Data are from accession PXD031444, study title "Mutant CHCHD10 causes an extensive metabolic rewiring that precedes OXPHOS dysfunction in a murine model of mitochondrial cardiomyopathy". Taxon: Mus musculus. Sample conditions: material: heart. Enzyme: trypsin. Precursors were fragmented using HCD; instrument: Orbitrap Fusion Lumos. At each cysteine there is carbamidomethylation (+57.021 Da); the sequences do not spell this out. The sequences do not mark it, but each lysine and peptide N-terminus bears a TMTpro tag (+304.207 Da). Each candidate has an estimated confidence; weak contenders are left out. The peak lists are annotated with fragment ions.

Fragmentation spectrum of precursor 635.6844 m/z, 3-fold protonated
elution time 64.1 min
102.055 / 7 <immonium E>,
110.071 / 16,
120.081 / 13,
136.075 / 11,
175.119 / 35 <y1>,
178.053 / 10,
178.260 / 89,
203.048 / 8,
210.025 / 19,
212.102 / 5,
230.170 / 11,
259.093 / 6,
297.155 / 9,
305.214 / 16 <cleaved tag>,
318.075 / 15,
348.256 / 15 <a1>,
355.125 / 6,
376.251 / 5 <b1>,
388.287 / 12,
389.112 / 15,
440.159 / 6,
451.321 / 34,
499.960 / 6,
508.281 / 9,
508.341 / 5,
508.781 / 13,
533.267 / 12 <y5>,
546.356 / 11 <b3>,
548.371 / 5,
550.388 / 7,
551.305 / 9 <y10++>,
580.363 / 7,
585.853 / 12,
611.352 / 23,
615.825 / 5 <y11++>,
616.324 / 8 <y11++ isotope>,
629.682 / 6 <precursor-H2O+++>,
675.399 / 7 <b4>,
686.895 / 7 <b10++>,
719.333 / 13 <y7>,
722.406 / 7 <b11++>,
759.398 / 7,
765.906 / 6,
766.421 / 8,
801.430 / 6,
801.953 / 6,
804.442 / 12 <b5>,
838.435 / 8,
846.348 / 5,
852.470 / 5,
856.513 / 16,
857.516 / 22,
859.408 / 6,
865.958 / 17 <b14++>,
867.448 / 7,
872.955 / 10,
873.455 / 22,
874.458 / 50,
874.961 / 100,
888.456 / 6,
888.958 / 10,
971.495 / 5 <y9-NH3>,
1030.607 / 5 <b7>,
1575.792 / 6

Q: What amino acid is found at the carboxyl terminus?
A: It is arginine (R).

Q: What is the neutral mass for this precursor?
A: Applying (m/z − 1.00728) × 3 yields 1904.031 Da.

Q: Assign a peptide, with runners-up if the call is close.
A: AAVEELLRGEASAER
Match confidence: confident, 99%

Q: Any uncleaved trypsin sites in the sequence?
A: 1, namely after R8.